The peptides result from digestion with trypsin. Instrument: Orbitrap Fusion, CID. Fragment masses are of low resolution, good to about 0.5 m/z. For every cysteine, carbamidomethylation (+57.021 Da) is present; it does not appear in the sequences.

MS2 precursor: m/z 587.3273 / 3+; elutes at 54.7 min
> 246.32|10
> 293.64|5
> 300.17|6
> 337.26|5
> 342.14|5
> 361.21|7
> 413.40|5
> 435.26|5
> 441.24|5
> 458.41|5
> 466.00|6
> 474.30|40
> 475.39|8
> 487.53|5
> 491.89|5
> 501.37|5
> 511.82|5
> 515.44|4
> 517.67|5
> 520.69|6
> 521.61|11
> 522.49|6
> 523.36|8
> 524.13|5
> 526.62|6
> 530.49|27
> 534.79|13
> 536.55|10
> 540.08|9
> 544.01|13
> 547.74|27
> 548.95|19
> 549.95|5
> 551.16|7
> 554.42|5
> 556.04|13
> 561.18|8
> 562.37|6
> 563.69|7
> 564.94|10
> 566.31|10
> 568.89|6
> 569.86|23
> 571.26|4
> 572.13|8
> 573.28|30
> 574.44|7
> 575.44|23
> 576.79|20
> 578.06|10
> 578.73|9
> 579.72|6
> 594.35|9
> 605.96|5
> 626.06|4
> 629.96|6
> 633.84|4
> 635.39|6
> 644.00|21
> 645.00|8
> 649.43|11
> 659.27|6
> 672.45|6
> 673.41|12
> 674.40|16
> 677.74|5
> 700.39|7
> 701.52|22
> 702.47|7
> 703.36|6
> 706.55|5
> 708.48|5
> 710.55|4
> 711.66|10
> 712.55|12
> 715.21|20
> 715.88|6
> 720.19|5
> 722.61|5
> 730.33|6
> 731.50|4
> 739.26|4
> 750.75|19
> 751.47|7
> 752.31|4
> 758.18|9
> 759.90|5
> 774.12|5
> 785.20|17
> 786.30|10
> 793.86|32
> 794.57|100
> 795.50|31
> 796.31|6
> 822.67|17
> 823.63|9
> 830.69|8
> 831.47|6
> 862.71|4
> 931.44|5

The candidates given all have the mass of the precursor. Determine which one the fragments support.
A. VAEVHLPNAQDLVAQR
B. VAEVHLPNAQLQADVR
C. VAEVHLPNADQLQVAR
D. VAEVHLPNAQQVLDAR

D - VAEVHLPNAQQVLDAR. How many b and y ions match? 13 for A, 11 for B, 15 for C and 19 for D.

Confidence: 0.99
Matched peaks:
y4	474.30
b15^2	793.86
y5	573.28
b10^2	530.49
y6	701.52
b12^2	644.00
b6	649.43
y2	246.32
b11^2	594.35
b14^2	758.18
y4+i	475.39
y3	361.21
y5+i	574.44
y6+i	702.47
b3	300.17
b9	931.44